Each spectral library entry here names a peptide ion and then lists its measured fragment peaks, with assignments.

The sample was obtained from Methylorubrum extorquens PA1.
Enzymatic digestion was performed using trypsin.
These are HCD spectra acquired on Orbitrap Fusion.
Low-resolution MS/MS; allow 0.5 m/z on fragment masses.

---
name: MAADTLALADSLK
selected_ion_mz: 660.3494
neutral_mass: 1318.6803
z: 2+
moz: [1117.77, 1046.71, 932.67, 931.66, 852.39, 830.67, 744.27, 718.63, 717.51, 708.95, 674.43, 656.55, 646.49, 645.22, 603.47, 591.54, 585.37, 573.46, 565.00, 540.47, 533.33, 515.87, 490.41, 472.26, 462.29, 454.11, 428.38, 390.77, 389.01, 347.30, 323.28, 274.13, 261.00, 203.12, 175.07, 169.20, 158.14, 147.04, 130.06, 129.24]
rel_int: [54, 22, 20, 21, 13, 23, 13, 32, 89, 16, 14, 28, 54, 13, 17, 14, 24, 23, 15, 24, 50, 14, 14, 22, 31, 14, 18, 14, 32, 17, 13, 40, 13, 100, 63, 23, 17, 23, 33, 25]
label: ["y11+", "y10+", null, "y9+", null, "y8+", null, "y7+ isotope", "y7+", null, "b7+", null, "y6+", null, "b6+", null, "b6-H2O+", null, null, null, "y5+", null, "b5+", "b5-H2O+", "y4+", null, null, null, "b4+", "y3+", null, "b3+", null, "b2+", "a2+", null, null, "y1+", null, "y1-H2O+"]
Confidence: 99%

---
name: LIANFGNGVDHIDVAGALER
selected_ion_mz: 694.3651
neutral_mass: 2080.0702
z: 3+
moz: [1196.68, 1080.63, 947.63, 946.57, 945.66, 943.74, 929.07, 928.20, 920.56, 919.78, 892.74, 875.99, 849.48, 836.61, 835.79, 830.53, 763.06, 762.25, 753.61, 733.85, 718.53, 715.48, 699.04, 677.09, 676.33, 616.53, 605.79, 598.75, 517.37, 474.42, 473.59, 396.27, 359.74, 328.21, 310.20, 227.14, 200.24, 199.21, 175.05, 143.22]
rel_int: [10, 12, 23, 57, 25, 14, 24, 61, 16, 22, 29, 10, 10, 11, 43, 20, 10, 59, 12, 11, 54, 15, 12, 12, 11, 13, 17, 13, 13, 20, 52, 11, 22, 19, 43, 55, 11, 100, 10, 16]
label: [null, "y10+", null, null, null, "y9+", null, "y18++", null, null, "y17++", null, null, null, "y16++", "y8+", null, "y15++", null, "y14++ or b14++", null, "y7+", null, null, "y13++", "y6+ or b6+", null, "y11++", null, null, null, null, null, null, null, "b2+", null, "a2+", "y1+", null]
Confidence: 99%